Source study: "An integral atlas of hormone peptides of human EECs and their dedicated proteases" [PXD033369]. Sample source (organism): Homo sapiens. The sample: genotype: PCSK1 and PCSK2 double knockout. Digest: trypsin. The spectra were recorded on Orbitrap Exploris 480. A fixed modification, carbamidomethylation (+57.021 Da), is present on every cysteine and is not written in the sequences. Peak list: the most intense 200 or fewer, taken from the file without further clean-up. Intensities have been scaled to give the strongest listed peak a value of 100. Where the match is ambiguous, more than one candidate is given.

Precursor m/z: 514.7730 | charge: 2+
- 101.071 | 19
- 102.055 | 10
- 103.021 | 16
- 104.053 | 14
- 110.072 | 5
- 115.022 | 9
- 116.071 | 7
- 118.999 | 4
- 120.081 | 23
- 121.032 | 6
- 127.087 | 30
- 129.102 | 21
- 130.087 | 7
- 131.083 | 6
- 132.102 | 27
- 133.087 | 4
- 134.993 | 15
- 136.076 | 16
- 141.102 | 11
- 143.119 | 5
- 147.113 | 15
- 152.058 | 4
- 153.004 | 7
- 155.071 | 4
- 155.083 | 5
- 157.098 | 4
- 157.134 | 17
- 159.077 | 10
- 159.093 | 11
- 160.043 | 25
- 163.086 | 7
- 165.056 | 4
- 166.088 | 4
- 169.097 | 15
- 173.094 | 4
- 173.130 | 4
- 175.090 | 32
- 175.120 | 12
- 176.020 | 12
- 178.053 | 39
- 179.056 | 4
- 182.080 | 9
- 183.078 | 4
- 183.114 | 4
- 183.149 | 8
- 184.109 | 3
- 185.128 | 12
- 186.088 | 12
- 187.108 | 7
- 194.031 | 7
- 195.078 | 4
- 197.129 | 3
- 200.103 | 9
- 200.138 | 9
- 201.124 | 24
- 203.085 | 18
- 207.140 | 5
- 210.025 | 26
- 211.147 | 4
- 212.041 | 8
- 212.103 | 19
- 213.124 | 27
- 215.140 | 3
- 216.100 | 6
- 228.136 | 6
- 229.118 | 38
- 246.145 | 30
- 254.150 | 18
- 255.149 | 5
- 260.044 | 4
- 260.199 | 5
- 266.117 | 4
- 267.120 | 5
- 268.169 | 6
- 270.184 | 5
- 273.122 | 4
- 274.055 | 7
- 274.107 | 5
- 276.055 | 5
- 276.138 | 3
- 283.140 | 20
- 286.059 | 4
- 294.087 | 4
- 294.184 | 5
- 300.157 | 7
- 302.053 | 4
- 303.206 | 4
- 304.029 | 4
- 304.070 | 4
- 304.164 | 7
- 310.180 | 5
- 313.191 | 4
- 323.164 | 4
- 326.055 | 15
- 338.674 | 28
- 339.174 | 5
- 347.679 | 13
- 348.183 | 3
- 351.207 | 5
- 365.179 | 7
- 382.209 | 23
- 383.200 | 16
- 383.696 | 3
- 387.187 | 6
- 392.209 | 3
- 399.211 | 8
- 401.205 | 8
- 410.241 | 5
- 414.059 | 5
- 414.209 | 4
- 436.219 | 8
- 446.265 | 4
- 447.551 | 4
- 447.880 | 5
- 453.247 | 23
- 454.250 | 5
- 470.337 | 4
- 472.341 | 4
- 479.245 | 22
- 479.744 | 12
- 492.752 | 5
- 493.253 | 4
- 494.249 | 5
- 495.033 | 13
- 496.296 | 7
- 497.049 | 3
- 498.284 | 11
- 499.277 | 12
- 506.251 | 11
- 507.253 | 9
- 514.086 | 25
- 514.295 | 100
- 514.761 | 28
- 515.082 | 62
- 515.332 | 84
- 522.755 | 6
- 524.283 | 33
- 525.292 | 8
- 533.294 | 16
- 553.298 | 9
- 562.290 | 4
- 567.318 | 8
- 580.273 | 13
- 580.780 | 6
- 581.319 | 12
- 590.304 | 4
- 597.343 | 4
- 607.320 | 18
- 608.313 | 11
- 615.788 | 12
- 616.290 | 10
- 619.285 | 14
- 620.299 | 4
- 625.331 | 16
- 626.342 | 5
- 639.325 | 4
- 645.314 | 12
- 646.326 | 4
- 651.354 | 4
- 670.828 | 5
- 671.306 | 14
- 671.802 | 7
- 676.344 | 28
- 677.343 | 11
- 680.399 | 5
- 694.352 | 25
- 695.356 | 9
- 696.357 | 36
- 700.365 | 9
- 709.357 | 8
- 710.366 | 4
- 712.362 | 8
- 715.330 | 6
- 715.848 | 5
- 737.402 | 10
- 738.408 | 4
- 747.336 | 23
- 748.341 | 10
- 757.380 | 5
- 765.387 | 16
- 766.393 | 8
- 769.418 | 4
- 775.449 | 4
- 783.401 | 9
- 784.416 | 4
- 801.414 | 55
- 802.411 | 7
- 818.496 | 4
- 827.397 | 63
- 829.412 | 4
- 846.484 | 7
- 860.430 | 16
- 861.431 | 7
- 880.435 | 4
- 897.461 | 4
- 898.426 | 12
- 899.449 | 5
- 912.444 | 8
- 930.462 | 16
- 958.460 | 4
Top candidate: NPAVAATSANL (almost certain)
Mods: none
Error: +1.6 ppm
Backbone bonds with an ion: 9 of 10
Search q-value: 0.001
Species: Homo sapiens
Termini: one end was not made by the enzyme
Residues whose order the peaks leave open: N1-P2
Assigned peaks:
y(1)+	132.102
a(2)+	184.109
b(2)-NH3+	195.078
b(2)+	212.103
y(2)-H2O+	228.136
y(2)-NH3+	229.118
y(2)+	246.145
b(3)-NH3+	266.117
internal-SAN	273.122
b(3)+	283.140
y(3)-NH3+	300.157
b(4)-NH3+	365.179
b(4)+	382.209
y(4)-NH3+	387.187
internal-PAVAA	410.241
b(5)-NH3+	436.219
b(5)+	453.247
b(5)+ M+1	454.250
b(6)+	524.283
b(7)-H2O+	607.320
b(7)+	625.331
b(8)-H2O+	694.352
b(8)-H2O+ M+1	695.356
b(8)+	712.362
b(9)-H2O+	765.387
b(9)-H2O+ M+1	766.393
b(9)+	783.401
y(10)-NH3+	897.461